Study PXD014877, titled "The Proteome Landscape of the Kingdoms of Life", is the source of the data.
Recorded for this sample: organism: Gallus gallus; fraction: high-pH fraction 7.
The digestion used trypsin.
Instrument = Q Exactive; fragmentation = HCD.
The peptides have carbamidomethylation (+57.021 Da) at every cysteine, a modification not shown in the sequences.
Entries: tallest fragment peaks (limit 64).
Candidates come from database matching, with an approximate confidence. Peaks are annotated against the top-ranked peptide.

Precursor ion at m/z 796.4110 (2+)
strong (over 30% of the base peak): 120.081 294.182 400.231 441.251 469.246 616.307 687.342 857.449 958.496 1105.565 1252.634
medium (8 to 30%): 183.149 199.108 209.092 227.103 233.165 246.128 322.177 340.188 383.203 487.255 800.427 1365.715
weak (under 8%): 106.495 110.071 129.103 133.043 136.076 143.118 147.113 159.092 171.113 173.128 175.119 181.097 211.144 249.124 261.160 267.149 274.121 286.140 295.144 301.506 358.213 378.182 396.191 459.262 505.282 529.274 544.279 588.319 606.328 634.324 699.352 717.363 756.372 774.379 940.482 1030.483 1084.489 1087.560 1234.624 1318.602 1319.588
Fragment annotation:
175.119: y1 +R
400.231: y4 +PGA
529.274: y5 +E
616.307: y6 +S
687.342: y7 +A
800.427: y8 +L
857.449: y9 +G
958.496: y10 +T
1105.565: y11 +F
1252.634: y12 +F
1365.715: y13 +I
227.103: b2 +EP
340.188: b3 +I
487.255: b4 +F
634.324: b5 +F
383.203: y4-NH3
940.482: y10-H2O
1087.560: y11-H2O
544.279: y11-H2O++
1234.624: y12-H2O
209.092: b2-H2O
322.177: b3-H2O
469.246: b4-H2O
717.363: b6-H2O
774.379: b7-H2O
199.108: a2
459.262: a4
606.328: a5
143.118: int. GL-CO
171.113: int. GL
183.149: int. PI-CO
211.144: int. PI
233.165: int. IF-CO
249.124: int. FT
261.160: int. IF
267.149: int. FF-CO
295.144: int. FF
358.213: int. PIF
378.182: int. FFT-H2O
396.191: int. FFT
505.282: int. PIFF
120.081: F immonium
Putative IDs:
  EPIFFTGLASEPGAR - 0.99
Chemical formula: C73H110N18O22; Theoretical neutral mass: 1590.8042 Da; Precursor error: +2.0 ppm; Organism: Gallus gallus; Stretches of unproven order: E1-P2, P12-A14